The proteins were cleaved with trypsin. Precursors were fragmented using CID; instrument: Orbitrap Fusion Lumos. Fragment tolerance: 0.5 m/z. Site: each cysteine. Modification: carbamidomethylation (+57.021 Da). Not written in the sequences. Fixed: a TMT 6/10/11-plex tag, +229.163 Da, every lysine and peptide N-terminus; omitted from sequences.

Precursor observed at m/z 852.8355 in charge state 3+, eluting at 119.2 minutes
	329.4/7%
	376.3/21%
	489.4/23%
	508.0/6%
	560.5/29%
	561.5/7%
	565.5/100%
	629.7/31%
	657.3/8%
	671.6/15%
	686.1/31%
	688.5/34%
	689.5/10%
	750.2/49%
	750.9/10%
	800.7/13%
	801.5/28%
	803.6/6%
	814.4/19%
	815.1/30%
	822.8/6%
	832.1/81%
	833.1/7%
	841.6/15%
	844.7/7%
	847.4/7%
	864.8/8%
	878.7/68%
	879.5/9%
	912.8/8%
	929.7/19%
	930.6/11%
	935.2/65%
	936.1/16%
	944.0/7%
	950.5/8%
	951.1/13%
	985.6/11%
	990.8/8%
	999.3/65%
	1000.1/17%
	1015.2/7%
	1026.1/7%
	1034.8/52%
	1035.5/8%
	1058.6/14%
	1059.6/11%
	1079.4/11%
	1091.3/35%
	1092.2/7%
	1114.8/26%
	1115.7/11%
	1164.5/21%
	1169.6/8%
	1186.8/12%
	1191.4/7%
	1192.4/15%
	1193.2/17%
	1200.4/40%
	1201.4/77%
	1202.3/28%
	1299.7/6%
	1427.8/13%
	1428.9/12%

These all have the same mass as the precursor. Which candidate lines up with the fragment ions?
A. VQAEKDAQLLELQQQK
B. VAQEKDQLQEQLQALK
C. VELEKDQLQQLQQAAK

Choice B (VAQEKDQLQEQLQALK).

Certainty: 0.99
Peak identities:
  376.3 y1+
  489.4 y2+
  508.0 b5++
  560.5 y3+
  561.5 y3+ isotope
  565.5 b6++
  629.7 b7++
  657.3 b4+
  686.1 b8++
  688.5 y4+
  689.5 y4+ isotope
  750.2 b9++
  801.5 y5+
  814.4 b10++
  878.7 b11++
  929.7 y6+
  930.6 y6+ isotope
  935.2 b12++
  950.5 y12++
  999.3 b13++
  1015.2 y13++
  1034.8 b14++
  1058.6 y7+
  1059.6 y7+ isotope
  1079.4 y14++
  1091.3 b15++
  1114.8 y15++
  1186.8 y8+
  1299.7 y9+
  1427.8 y10+
  1428.9 y10+ isotope